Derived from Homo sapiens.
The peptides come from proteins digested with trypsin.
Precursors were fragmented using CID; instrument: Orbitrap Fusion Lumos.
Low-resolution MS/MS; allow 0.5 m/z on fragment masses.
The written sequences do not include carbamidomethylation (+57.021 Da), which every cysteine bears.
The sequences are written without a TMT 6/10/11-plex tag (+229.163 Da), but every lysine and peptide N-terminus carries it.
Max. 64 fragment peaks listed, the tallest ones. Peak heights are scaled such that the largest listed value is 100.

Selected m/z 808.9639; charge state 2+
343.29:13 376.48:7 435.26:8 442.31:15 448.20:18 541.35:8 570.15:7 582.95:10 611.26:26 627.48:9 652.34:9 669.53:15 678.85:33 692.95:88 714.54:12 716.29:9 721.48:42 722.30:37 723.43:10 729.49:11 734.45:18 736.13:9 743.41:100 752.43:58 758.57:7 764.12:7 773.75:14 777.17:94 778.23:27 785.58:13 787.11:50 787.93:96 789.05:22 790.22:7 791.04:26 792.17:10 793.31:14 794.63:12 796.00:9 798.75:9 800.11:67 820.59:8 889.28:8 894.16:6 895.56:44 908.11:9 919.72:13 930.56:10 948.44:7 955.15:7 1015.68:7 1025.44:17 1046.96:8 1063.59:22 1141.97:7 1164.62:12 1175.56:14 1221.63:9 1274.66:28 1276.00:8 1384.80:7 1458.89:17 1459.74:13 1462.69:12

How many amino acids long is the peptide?
Peptide length = 13 residues.

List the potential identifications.
  LVARPEPATGYTL: 99%

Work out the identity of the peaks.
b1 at 343.29 | y4-H2O at 435.26 | b2 at 442.31 | b9 2+ at 582.95 | b4-NH3 at 652.34 | b4 at 669.53 | b11 2+ at 692.95 | b12 2+ at 743.41 | parent-H2O 2+ at 800.11 | b6 at 895.56 | y9 at 948.44 | b8 at 1063.59 | b9 at 1164.62 | y11 at 1175.56 | b10 at 1221.63 | y12 at 1274.66 | b11 at 1384.80